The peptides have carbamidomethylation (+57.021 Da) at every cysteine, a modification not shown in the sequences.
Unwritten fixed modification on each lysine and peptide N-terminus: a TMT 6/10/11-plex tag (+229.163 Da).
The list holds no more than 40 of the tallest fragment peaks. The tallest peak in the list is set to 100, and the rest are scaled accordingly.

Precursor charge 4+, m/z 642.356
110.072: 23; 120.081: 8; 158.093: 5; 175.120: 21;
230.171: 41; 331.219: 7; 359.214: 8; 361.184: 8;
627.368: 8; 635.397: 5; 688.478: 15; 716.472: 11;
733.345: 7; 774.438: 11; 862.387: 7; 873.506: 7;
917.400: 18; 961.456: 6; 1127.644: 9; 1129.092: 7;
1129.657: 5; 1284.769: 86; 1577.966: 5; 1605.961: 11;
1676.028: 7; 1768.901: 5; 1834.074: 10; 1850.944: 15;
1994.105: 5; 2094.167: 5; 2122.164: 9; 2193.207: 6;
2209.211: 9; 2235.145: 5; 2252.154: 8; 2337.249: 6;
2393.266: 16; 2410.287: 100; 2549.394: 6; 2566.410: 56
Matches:
1. EKPFSNSKVECQAQAR	99%
Elemental formula: C102[13C]12H187N28[15N]3O33S
Theoretical neutral mass: 2565.3942 Da
Explained intensity: 42%
Cleavages seen: 9 of 15
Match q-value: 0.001
Source protein: Nuclear autoantigen Sp-100 (SP100, P23497)
Taxon: Homo sapiens
Neutral mass: 2565.395 Da
Residues the ladder does not order: P3-K8, Q14-A15
Peak annotations: y1 175.120 | y6 733.345 | y7 862.387 | y8 961.456 | y14 1850.944 | b1 359.214 | b2 716.472 | b8 1605.961 | b10 1834.074 | b11 1994.105 | b12 2122.164 | b13 2193.207 | y1-NH3 158.093 | a1 331.219 | a2 688.478 | a8 1577.966 | a12 2094.167 | p 2566.410 | imm(F) 120.081 | whole tag 230.171

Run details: The sample was sourced from Homo sapiens. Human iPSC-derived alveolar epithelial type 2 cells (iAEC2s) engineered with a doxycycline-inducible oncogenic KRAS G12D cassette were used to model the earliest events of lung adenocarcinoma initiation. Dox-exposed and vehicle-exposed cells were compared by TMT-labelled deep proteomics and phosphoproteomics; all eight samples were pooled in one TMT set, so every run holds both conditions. Sample conditions: strain: iPSC line with NKX2-1 GFP and SFTPC tdTomato reporters; material: iPSC-derived alveolar epithelial type 2 cells; genotype: doxycycline-inducible KRAS G12D in AAVS1; extract: whole proteome; tmt mix: doxycycline vs vehicle. Proteolysis: trypsin. The data come from Q Exactive HF-X. Processing: isotope clusters collapsed and converted to charge 1; other peaks left as measured.